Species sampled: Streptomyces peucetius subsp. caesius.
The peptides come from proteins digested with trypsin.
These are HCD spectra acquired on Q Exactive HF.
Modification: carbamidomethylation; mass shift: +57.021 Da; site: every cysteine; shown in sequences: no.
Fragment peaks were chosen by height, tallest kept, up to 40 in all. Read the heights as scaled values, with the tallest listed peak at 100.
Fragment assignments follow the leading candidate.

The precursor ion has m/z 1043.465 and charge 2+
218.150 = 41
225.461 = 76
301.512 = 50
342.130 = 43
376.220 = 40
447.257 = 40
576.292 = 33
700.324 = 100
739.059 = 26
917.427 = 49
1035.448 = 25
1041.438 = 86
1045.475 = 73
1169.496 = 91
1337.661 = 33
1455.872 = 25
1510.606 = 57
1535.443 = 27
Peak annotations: 700.324 is b6, 1169.496 is b11, 1041.438 is b9, 1045.475 is y11, 1510.606 is b14, 917.427 is y9, 342.130 is internal-PED, 218.150 is y2, 376.220 is y4, 447.257 is y5, 576.292 is y6
Leading candidate: RDEVAEPEDGAPEDEAGTAK
ID confidence: probable, 90%
Next best: none close
Modified residues: none
Elemental formula: C84H132N24O38
Share of listed intensity explained: 71%
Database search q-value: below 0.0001
Order not fixed by the main ion series: R1-E6, P7-D9, G10-A11, P12-D14, G17-T18, A19-K20